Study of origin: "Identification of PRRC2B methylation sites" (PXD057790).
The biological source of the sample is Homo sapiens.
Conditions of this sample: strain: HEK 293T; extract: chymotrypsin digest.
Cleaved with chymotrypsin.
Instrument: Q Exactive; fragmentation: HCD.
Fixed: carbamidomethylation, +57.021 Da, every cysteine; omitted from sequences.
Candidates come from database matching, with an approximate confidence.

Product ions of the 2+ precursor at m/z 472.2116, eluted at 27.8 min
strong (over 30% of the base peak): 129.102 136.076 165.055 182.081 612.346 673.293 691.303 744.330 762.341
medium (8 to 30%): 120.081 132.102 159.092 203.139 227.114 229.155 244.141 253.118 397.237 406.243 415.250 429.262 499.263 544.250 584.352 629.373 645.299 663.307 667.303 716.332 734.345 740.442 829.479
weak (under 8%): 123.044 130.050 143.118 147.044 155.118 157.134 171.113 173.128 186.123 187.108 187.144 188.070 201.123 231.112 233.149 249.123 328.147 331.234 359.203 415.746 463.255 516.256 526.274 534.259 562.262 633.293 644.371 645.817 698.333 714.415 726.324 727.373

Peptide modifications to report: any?
Negative.

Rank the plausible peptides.
EFREEAY
Estimated probability: 99%

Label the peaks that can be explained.
- immonium F, 120.081
- immonium Y, 136.076
- y1, 182.081
- a2, 249.123
- y2, 253.118
- b4-H2O, 544.250
- b4, 562.262
- a5, 663.307
- y5, 667.303
- b5-H2O, 673.293
- b5, 691.303
- a6, 734.345
- b6-H2O, 744.330
- b6, 762.341

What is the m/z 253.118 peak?
Ion: y2. m/z: 253.118. Corresponds to the last 2 residues (AY), charge 1+.